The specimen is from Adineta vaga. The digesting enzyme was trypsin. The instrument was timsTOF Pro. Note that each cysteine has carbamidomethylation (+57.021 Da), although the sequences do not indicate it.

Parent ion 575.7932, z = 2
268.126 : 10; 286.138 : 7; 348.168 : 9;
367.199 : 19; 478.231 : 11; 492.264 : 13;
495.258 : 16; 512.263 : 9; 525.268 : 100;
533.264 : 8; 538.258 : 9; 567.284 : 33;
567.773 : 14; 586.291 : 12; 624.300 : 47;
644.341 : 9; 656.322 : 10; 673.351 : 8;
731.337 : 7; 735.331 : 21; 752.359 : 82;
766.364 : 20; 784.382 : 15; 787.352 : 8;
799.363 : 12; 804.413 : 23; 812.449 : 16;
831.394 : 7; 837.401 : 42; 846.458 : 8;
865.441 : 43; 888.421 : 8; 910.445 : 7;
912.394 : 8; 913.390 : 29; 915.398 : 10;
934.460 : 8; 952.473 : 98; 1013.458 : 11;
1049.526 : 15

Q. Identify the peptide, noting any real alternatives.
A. {"TPSIQEQYGK": "99%"}

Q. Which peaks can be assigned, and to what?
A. 268.126 -> b3-H2O | 286.138 -> b3 | 367.199 -> y3 | 478.231 -> y4-NH3 | 495.258 -> y4 | 525.268 -> y9^2 | 567.284 -> precursor-NH3^2 | 624.300 -> y5 | 656.322 -> b6 | 735.331 -> y6-NH3 | 752.359 -> y6 | 766.364 -> b7-H2O | 784.382 -> b7 | 865.441 -> y7 | 934.460 -> y8-H2O | 952.473 -> y8 | 1049.526 -> y9

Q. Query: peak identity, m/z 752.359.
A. What appears at m/z 752.359 is y6, namely the last 6 residues (QEQYGK), charge 1+.

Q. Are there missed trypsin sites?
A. None present.

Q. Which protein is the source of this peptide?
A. Ferrochelatase (EDS130_LOCUS17343, A0A814KAQ5, Adineta ricciae), residues 92 to 101 (other genes whose proteins hold it: 5).

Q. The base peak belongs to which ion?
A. The ion at m/z 525.268 is y9^2, corresponding to the last 9 residues (PSIQEQYGK), charge 2+.